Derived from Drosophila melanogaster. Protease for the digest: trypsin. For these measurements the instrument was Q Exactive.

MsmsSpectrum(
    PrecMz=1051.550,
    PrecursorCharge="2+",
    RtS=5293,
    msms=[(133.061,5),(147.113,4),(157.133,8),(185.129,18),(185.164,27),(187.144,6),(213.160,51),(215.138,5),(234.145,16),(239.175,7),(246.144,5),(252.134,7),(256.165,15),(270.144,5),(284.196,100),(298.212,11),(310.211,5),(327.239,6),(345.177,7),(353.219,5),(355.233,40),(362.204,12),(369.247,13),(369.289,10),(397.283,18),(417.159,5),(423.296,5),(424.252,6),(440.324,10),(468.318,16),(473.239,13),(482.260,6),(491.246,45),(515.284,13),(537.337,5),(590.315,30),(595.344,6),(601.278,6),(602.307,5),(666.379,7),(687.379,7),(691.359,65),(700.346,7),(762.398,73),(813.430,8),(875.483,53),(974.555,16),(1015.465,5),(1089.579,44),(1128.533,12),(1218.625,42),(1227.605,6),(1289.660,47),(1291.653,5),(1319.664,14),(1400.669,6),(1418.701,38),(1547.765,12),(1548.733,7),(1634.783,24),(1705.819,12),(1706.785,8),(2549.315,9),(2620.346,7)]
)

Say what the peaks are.
147.113: y1 +K; 234.145: y2 +S; 362.204: y3 +Q; 491.246: y4 +E; 590.315: y5 +V; 691.359: y6 +T; 762.398: y7 +A; 875.483: y8 +L; 974.555: y9 +V; 1089.579: y10 +D; 1218.625: y11 +E; 1289.660: y12 +A; 1418.701: y13 +E; 1547.765: y14 +E; 1634.783: y15 +S; 1705.819: y16 +A; 213.160: b2 +VI; 284.196: b3 +A; 397.283: b4 +L; 468.318: b5 +A; 813.430: b8 +SEE; 1128.533: b11 +AED; 1227.605: b12 +V; 345.177: y3-NH3; 473.239: y4-H2O; 537.337: b6-H2O; 666.379: b7-H2O; 185.164: a2; 369.289: a4; 440.324: a5; 157.133: int. IA-CO; 185.129: int. IA; 256.165: int. ALA; 298.212: int. IAL; 369.247: int. IALA; 417.159: int. ASEE

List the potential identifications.
VIALASEEAEDVLATVEQSK
Certainty: 99%
Not ruled out: none